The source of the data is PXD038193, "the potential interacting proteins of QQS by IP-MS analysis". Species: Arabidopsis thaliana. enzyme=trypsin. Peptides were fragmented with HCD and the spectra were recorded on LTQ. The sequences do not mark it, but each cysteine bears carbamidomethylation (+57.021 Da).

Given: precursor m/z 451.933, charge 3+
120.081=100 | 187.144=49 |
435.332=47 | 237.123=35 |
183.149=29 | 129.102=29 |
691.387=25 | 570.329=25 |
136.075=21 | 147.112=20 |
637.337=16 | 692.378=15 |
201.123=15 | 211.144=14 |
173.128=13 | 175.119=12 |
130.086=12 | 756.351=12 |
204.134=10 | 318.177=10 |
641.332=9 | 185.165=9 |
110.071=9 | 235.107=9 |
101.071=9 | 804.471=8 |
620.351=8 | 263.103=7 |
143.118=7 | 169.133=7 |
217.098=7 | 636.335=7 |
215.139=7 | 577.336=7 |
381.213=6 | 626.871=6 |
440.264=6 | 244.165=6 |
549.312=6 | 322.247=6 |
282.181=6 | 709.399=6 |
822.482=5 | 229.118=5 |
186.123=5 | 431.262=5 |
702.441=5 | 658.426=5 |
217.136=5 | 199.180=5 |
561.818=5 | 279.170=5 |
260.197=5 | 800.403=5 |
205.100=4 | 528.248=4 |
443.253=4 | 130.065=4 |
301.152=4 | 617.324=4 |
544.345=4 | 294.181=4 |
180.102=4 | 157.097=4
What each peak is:
| m/z | ion |
|---|---|
| 129.102 | y1-H2O |
| 130.086 | y1-NH3 |
| 147.112 | y1 |
| 186.123 | y2-H2O |
| 187.144 | a2 |
| 204.134 | y2 |
| 215.139 | b2 |
| 244.165 | a3 |
| 301.152 | y3-NH3 |
| 318.177 | y3 |
| 431.262 | y4 |
| 544.345 | y5 |
| 561.818 | y11-NH3^2 |
| 570.329 | y11^2 |
| 626.871 | y12^2 |
Best match: TLGRPDGILINGK
ID confidence: fair, 75%
Competing matches: TIGRPDGILINGK (speculative, 25%)
Measured neutral mass: 1352.777 Da